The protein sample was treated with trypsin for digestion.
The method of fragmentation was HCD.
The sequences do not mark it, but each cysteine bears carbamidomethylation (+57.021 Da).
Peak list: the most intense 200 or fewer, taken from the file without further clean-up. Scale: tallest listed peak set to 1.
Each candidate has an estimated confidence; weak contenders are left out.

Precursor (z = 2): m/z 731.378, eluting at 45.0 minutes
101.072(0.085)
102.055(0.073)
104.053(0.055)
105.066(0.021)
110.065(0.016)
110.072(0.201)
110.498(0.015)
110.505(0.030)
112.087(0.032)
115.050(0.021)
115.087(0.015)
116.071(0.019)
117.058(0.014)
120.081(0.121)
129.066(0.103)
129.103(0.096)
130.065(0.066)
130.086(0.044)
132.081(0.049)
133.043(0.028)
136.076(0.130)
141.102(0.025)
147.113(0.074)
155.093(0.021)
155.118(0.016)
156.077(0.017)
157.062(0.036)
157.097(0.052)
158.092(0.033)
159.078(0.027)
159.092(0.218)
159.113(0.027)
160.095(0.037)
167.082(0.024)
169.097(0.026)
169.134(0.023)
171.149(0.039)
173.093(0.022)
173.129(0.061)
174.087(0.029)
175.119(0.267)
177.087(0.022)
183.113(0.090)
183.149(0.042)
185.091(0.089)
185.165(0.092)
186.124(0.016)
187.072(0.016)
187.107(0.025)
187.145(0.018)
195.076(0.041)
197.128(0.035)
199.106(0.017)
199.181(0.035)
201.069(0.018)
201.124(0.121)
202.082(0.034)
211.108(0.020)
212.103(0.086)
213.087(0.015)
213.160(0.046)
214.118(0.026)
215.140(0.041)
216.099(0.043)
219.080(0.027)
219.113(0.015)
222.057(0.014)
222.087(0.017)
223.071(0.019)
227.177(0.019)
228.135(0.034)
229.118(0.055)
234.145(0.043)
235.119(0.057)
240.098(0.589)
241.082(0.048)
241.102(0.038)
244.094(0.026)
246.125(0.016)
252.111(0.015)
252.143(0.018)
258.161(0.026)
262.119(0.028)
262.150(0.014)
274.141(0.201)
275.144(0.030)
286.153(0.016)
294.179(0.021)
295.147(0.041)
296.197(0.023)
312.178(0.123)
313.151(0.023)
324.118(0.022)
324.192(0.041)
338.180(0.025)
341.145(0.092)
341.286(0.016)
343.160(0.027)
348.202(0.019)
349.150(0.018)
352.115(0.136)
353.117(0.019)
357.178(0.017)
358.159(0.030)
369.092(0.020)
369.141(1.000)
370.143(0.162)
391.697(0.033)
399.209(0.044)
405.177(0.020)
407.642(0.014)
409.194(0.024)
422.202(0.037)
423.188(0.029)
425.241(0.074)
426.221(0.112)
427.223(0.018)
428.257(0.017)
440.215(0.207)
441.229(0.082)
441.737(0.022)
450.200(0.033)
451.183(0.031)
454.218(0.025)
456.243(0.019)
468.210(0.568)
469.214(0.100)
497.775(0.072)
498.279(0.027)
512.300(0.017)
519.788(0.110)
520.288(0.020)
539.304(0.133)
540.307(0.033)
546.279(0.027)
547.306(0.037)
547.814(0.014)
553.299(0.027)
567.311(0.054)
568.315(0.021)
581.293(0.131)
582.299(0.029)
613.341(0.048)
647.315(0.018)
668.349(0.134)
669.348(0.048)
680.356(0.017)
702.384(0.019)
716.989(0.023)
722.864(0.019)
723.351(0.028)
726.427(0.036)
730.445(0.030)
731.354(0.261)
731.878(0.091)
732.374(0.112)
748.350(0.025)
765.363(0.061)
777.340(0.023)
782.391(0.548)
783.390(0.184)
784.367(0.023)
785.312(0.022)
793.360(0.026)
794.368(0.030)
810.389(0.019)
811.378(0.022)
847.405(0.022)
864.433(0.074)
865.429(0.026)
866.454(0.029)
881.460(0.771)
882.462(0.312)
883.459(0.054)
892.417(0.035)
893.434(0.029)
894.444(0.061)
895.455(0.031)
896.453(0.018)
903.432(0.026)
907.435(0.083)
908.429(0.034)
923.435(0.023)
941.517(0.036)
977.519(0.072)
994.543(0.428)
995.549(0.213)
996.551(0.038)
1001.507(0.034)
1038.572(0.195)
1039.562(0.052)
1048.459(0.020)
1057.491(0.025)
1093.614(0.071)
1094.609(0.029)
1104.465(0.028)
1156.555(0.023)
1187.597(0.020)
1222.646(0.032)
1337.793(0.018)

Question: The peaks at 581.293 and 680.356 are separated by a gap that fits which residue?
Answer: The gap comes to 99.063. The residue that fits is valine (V), residue mass 99.068.

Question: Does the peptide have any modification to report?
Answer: Yes, this peptide has cyclisation to pyroglutamate on the N-terminus.

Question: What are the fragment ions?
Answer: 175.119 y1 +R, 312.178 y2 +H, 426.221 y3 +N, 539.304 y4 +L, 668.349 y5 +E, 782.391 y6 +N, 391.697 y6 2+, 881.460 y7 +V, 441.229 y7 2+, 994.543 y8 +I, 497.775 y8 2+, 1093.614 y9 +V, 547.306 y9 2+, 1222.646 y10 +E, 240.098 b2 +[-17.0265]-QQ, 369.141 b3 +E, 468.210 b4 +V, 581.293 b5 +I, 680.356 b6 +V, 158.092 y1-NH3, 409.194 y3-NH3, 765.363 y6-NH3, 864.433 y7-NH3, 977.519 y8-NH3, 222.087 b2-H2O, 223.071 b2-NH3, 352.115 b3-NH3, 450.200 b4-H2O, 451.183 b4-NH3, 212.103 a2, 341.145 a3, 440.215 a4, 553.299 a5, 722.864 parent-NH3 2+, 185.165 int VI-CO, 186.124 int VN-CO, 201.124 int EV-CO, 211.108 int EV-H2O, 213.160 int VI, 214.118 int VN, 216.099 int NE-CO, 228.135 int LN, 229.118 int EV, 244.094 int NE, 252.111 int NH, 343.160 int VNE, 357.178 int QEV, 456.243 int IVNE, 101.072 imm(Q), 102.055 imm(E), 110.072 imm(H), 112.087 imm(R-NH3), 241.102 b2 13C, 353.117 b3-NH3 13C, 370.143 b3 13C, 427.223 y3 13C, 469.214 b4 13C, 498.279 y8 2+ 13C, 540.307 y4 13C, 582.299 b5 13C, 669.348 y5 13C, 783.390 y6 13C, 865.429 y7-NH3 13C, 882.462 y7 13C, 883.459 y7 13C2, 995.549 y8 13C, 996.551 y8 13C2, 1094.609 y9 13C

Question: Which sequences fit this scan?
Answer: [-17.0265]-QQEVIVNELNHR (99%)

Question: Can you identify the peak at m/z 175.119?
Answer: m/z 175.119: y1, the last residue (R), charge 1+.